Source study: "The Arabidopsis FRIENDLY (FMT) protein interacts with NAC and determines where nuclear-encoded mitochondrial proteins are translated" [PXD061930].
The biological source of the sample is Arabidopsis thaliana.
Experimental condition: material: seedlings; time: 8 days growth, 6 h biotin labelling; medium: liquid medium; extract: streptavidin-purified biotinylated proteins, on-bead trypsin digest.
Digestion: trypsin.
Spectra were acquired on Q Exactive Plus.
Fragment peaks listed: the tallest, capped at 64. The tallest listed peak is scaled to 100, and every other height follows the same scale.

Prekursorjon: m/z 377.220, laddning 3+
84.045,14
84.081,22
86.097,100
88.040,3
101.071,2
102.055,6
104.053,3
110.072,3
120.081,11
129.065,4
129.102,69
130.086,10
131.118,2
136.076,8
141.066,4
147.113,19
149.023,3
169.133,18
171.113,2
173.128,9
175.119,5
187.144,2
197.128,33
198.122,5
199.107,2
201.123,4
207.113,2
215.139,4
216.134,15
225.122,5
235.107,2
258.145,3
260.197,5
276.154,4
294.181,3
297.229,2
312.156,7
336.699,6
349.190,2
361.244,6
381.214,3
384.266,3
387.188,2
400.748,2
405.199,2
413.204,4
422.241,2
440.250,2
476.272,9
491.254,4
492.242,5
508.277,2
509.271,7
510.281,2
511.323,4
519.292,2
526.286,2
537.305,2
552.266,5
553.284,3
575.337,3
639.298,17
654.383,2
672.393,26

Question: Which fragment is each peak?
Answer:
86.097	imm. L/I
129.102	y1-H2O
672.393	y6
84.081	imm. K-NH3
147.113	y1
84.045	imm. E-H2O
130.086	y1-NH3
476.272	y4
312.156	b3-H2O
102.055	a1
336.699	y6++
361.244	y3
225.122	b2-H2O
260.197	y2
215.139	a2
413.204	int(PVDT)
575.337	y5
88.040	imm. D
654.383	b6
537.305	b5-H2O
440.250	b4-H2O
526.286	int(PVDTL)
400.748	y7++

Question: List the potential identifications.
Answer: ELSKPVDTLK (confidence 99%)

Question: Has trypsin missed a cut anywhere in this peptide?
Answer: None present.

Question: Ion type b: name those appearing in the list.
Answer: b6.

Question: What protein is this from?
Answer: Metal ion-binding protein (At3g62010, F4IX22), residues 968 to 977 (not unique: other genes encoding it, 1).